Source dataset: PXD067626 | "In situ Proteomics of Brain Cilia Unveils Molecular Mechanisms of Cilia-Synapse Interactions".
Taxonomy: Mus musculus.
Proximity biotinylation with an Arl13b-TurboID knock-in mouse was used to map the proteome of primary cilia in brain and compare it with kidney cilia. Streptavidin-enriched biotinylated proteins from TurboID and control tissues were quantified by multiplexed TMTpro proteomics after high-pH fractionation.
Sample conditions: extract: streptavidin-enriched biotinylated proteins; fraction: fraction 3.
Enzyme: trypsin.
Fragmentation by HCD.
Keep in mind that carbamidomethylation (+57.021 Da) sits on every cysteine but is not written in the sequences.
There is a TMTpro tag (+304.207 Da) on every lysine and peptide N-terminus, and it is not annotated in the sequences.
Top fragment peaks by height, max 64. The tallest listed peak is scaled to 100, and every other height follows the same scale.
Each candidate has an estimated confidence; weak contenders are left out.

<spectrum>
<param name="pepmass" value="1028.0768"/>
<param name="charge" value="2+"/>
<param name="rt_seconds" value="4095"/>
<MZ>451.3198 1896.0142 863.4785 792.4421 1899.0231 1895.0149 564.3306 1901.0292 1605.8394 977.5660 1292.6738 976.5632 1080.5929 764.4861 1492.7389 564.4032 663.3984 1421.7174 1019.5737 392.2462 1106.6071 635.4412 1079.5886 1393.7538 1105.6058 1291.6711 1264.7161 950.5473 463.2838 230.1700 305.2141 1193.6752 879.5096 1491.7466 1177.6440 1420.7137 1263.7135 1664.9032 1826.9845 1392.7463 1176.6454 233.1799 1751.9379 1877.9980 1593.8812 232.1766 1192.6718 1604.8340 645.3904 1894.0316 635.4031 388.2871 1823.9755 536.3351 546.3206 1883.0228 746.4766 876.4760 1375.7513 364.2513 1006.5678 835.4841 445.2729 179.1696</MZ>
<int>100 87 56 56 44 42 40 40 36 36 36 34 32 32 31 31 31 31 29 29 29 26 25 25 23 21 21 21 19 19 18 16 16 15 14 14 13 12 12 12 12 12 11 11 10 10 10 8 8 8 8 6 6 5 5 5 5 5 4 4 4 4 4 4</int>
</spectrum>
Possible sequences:
  SATVEAIEADEAIK	99%
PTMs: only the fixed ones; Formula: C77[13C]14H153N17[15N]4O31; Calculated mass: 2054.1392 Da; Mass error: -0.1 ppm; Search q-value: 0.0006; Measured neutral mass: 2054.139 Da; Specificity: one end was not made by the enzyme
Fragment ions: 305.21 is whole tag | 364.25 is a1 | 392.25 is b1 | 445.27 is b2-H2O | 451.32 is y1 | 463.28 is b2 | 536.34 is a3 | 546.32 is b3-H2O | 564.33 is b3 | 564.40 is y2 | 635.40 is a4 | 635.44 is y3 | 645.39 is b4-H2O | 663.40 is b4 | 746.48 is y4-H2O | 764.49 is y4 | 792.44 is b5 | 835.48 is a6 | 863.48 is b6 | 879.51 is y5 | 950.55 is y6 | 976.56 is b7 | 977.57 is b7 iso1 | 1079.59 is y7 | 1080.59 is y7 iso1 | 1105.61 is b8 | 1106.61 is b8 iso1 | 1176.65 is b9 | 1177.64 is b9 iso1 | 1192.67 is y8 | 1263.71 is y9 | 1291.67 is b10 | 1392.75 is y10 | 1420.71 is b11 | 1491.75 is b12 | 1604.83 is b13